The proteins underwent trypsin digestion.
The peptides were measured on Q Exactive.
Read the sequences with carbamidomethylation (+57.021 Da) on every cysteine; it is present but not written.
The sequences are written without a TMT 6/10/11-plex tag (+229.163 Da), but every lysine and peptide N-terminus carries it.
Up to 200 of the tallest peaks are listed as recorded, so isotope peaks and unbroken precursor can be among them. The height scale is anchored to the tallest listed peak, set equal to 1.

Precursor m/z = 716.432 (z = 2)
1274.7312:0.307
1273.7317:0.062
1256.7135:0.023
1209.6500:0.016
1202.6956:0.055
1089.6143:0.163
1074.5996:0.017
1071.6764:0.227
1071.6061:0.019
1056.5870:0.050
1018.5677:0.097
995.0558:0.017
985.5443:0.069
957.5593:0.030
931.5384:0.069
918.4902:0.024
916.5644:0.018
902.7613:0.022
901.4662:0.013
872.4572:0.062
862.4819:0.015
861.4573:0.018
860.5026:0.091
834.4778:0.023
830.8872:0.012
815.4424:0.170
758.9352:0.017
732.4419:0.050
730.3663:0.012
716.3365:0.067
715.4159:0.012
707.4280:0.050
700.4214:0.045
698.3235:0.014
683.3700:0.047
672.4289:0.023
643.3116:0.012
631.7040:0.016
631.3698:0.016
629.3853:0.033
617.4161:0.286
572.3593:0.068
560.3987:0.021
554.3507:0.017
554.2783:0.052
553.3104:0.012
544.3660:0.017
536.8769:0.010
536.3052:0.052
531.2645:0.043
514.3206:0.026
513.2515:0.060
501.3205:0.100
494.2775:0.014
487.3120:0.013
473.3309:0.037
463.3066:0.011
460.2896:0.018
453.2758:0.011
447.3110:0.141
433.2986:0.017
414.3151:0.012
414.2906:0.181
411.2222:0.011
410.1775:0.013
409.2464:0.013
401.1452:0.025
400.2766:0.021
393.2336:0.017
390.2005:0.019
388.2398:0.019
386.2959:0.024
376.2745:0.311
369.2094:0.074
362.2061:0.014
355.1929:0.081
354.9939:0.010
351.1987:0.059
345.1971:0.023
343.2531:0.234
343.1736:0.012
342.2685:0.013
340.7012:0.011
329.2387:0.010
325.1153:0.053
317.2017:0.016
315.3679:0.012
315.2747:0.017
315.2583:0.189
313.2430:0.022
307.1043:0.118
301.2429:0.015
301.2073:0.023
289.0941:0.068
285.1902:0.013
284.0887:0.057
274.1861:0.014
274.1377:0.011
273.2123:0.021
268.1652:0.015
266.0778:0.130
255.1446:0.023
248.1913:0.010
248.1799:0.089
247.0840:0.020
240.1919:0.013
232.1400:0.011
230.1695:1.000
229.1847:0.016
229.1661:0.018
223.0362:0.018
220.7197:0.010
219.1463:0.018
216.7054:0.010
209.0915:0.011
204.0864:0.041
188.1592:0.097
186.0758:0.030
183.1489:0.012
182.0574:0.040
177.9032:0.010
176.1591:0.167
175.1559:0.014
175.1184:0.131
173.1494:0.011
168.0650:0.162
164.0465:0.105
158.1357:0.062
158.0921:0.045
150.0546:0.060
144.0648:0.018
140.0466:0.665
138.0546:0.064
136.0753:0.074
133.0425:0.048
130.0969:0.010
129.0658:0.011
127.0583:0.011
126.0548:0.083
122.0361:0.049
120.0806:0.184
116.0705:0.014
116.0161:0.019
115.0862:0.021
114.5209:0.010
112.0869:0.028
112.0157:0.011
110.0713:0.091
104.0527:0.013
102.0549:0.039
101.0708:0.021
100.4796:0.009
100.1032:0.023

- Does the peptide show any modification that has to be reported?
  Modifications to report: none.

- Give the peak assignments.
  y1 at 376.2745 | y2 at 447.3110 | y3 at 560.3987 | y4 at 617.4161 | y5 at 732.4419 | y7 at 860.5026 | y8 at 931.5384 | y9 at 1018.5677 | y10 at 1089.6143 | b1 at 343.2531 | b2 at 414.2906 | b3 at 501.3205 | b4 at 572.3593 | b5 at 629.3853 | b6 at 700.4214 | b7 at 815.4424 | b8 at 872.4572 | b9 at 985.5443 | b10 at 1056.5870 | y6-H2O^2 at 393.2336 | y10-H2O at 1071.6061 | y10-H2O^2 at 536.3052 | b4-H2O at 554.3507 | a1 at 315.2583 | a2 at 386.2959 | a3 at 473.3309 | a4 at 544.3660 | a9 at 957.5593 | precursor-H2O^2 at 707.4280 | cleaved tag at 230.1695

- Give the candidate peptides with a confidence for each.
  IASAGADGLAK (very strong)

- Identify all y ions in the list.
  y1, y2, y3, y4, y5, y7, y8, y9 and y10.

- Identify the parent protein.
  Striatin N-terminal domain-containing protein (NEMVEDRAFT_v1g83462, A7RJ76), residues 646 to 656.

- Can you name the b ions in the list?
  b1, b2, b3, b4, b5, b6, b7, b8, b9 and b10.

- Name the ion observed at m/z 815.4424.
  The peak at m/z 815.4424 is assigned to b7, which represents the first 7 residues (IASAGAD), charge 1+.